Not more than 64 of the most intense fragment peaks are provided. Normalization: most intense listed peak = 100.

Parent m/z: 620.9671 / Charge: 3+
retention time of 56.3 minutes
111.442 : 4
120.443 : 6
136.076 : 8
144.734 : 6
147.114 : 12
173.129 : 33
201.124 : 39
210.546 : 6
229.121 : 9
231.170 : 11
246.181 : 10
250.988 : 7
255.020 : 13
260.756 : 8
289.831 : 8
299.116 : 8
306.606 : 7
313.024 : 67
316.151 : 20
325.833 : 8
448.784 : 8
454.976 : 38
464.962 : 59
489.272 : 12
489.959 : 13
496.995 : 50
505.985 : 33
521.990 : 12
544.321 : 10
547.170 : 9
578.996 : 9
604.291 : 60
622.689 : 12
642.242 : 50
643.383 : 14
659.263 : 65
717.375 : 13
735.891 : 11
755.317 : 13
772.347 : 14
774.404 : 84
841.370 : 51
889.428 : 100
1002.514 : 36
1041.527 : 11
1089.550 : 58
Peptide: NSDN[Deamidated]NLLSLDGLDNEVK
Reliability: about even
Competing matches: N[Deamidated]SDNNLLSLDGLDNEVK (less likely); NSDNN[Deamidated]LLSLDGLDNEVK (less likely)
These differ only in where the modification sits.
Taxon: Homo sapiens
Precursor neutral mass: 1859.879 Da
Labelled peaks (first sequence): 147.114 [y1]; 173.129 [int LS-CO]; 201.124 [int LS]; 229.121 [int LD]; 246.181 [y2]; 316.151 [int SLD]; 489.272 [y4]; 604.291 [y5]; 642.242 [b6-NH3]; 659.263 [b6]; 717.375 [y6]; 755.317 [b7-NH3]; 772.347 [b7]; 774.404 [y7]; 841.370 [b8-H2O]; 889.428 [y8]; 1002.514 [y9]; 1089.550 [y10]

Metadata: Derived from Homo sapiens. enzyme=trypsin. Note that fragmentation was by HCD.